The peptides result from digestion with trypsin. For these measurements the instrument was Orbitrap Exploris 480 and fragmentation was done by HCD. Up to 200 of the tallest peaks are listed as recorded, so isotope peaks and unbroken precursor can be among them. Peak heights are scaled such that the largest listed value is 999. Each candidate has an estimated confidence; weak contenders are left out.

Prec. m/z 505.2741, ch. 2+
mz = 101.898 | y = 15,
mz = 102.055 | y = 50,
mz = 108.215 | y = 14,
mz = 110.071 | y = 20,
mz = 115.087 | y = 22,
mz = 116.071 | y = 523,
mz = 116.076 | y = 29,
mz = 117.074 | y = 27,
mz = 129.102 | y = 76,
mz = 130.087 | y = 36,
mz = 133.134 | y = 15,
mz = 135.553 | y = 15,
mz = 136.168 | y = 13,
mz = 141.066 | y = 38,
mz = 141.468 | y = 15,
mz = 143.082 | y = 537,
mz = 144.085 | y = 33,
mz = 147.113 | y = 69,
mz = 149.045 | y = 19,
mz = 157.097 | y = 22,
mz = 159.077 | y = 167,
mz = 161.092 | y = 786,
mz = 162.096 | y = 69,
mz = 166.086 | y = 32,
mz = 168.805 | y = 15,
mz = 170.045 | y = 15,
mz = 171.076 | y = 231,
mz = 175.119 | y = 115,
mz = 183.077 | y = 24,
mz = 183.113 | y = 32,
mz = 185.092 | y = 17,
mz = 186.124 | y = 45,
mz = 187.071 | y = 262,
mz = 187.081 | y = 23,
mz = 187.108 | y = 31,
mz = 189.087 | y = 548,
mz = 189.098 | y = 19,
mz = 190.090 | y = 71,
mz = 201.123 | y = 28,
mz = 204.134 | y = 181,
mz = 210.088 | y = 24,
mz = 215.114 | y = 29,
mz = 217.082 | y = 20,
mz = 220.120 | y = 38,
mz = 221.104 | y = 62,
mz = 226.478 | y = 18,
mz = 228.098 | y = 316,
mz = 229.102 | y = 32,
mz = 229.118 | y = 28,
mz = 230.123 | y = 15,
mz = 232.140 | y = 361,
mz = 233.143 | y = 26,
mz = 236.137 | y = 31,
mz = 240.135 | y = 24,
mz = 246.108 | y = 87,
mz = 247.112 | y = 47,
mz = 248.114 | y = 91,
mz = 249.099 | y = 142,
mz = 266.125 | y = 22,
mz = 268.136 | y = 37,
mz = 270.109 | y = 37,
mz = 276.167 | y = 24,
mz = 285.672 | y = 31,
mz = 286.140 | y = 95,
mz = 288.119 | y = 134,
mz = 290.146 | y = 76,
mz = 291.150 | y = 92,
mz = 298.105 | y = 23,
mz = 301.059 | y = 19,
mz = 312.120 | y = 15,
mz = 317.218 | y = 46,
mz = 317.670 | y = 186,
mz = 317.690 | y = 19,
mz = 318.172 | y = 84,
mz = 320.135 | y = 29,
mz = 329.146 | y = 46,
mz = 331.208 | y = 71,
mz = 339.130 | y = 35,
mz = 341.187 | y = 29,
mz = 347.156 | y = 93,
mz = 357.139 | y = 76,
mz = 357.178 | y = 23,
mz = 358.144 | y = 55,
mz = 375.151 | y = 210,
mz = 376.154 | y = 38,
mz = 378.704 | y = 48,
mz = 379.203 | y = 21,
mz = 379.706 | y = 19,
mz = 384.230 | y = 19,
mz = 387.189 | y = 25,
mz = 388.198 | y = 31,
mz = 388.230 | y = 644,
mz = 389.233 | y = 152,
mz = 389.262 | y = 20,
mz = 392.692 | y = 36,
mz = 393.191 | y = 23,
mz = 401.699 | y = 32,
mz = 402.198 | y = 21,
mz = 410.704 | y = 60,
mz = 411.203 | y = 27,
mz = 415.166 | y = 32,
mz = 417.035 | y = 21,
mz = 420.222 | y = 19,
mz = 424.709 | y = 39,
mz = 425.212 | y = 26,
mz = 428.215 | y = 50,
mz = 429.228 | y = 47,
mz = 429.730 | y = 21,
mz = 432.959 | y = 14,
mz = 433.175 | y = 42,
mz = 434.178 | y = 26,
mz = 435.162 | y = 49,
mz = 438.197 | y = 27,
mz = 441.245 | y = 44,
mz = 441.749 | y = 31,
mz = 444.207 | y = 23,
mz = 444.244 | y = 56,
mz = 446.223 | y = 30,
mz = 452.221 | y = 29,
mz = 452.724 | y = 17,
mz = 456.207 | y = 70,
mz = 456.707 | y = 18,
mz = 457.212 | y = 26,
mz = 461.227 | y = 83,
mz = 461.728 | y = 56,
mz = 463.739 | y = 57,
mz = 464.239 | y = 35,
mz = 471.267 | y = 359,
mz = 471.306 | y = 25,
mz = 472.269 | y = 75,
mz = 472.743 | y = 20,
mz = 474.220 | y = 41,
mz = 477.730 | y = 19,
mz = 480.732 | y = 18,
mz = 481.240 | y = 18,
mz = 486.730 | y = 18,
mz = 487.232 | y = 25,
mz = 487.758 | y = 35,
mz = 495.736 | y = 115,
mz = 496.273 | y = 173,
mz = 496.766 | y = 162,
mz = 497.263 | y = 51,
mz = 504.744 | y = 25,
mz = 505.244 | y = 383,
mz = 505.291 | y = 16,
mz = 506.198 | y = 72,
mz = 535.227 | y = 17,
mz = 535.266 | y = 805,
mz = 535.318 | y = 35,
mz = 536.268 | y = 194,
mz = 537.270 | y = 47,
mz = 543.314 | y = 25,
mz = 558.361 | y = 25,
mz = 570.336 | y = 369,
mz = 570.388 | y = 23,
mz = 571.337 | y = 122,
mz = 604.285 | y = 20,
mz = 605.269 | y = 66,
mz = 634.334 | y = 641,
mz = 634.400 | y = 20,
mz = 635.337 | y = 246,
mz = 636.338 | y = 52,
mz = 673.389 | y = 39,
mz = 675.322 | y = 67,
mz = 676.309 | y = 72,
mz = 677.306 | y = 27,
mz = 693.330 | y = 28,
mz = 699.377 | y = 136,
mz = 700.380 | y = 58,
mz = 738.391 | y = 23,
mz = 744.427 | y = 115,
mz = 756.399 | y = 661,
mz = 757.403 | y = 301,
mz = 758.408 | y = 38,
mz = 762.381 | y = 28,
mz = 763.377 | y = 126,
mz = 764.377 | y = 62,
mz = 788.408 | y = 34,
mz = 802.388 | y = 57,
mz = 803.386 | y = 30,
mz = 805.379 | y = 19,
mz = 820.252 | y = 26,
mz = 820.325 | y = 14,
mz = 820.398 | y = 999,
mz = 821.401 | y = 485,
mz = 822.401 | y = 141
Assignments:
147.113  y1
204.134  y2
317.218  y3
558.361  y6
673.389  y7
744.427  y8
441.245  y9²⁺
266.125  b2
693.330  b7
129.102  y1-H2O
130.087  y1-NH3
186.124  y2-H2O
187.108  y2-NH3
248.114  b2-H2O
249.099  b2-NH3
320.135  b3-NH3
435.162  b4-NH3
604.285  b6-H2O
605.269  b6-NH3
675.322  b7-H2O
676.309  b7-NH3
788.408  b8-H2O
496.273  precursor-H2O²⁺
496.766  precursor-NH3²⁺
110.071  Imm-H
441.749  y9²⁺ 13C
497.263  precursor-NH3²⁺ 13C
Candidates:
1) QHADAVAIGK, high, 90%
Formula: C43H72N14O14
Calculated monoisotopic mass: 1008.5352 Da
Matched intensity: 10%
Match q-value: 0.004
Source protein: 3-hydroxyacyl-CoA dehydrogenase (C0Q91_04775, D6AWF3)
Protein positions: 105-114
Observed mass: 1008.534 Da
Order not shown by the fragments: A5-A7
Probably mixed in: STGEVM(ox)GVGR [z=2] - y1 175.119, b2 189.087, y2 232.140, b3 246.108, y3 331.208, b4 375.151, y4 388.230, b5 474.220, y5 535.266, y6 634.334, y7 763.377, y8 820.398